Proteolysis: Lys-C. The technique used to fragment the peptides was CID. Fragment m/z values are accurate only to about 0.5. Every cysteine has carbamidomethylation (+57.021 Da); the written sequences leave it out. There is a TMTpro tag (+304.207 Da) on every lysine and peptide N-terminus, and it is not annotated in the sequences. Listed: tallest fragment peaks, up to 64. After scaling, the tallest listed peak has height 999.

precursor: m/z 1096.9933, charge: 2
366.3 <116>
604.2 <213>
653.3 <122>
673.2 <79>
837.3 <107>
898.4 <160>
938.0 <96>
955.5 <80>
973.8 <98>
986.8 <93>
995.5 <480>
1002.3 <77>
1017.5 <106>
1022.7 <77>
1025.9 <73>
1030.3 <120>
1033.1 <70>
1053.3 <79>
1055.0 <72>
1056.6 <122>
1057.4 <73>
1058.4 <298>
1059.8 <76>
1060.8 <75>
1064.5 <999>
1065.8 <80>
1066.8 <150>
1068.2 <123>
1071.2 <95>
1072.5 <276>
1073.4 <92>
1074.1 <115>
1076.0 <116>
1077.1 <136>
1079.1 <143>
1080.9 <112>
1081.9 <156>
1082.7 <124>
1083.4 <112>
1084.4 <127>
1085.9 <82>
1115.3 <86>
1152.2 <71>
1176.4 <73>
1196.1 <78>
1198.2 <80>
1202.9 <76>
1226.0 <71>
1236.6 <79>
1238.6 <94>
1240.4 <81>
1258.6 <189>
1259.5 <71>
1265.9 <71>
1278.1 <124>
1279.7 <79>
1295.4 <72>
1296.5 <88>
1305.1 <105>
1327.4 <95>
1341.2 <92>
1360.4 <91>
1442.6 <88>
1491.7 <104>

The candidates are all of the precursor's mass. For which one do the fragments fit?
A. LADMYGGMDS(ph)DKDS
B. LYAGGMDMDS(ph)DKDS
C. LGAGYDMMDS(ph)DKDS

Option A. Matched ions (b and y): 8 for A, 4 for B and 3 for C.

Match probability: 99%
Assigned peaks: 604.2 b(3)+ | 653.3 y(3)+ | 837.3 y(5)-H3PO4+ | 898.4 b(5)+ | 938.0 b(12)-H3PO4++ | 955.5 b(6)+ | 995.5 b(13)-H3PO4++ | 1083.4 y(7)-H3PO4+ | 1238.6 y(8)+ | 1258.6 b(9)+ | 1259.5 b(9)+ 13C | 1295.4 y(9)+ | 1327.4 b(10)-H3PO4+ | 1360.4 y(10)-H3PO4+ | 1442.6 b(11)-H3PO4+ | 1491.7 y(11)-H3PO4+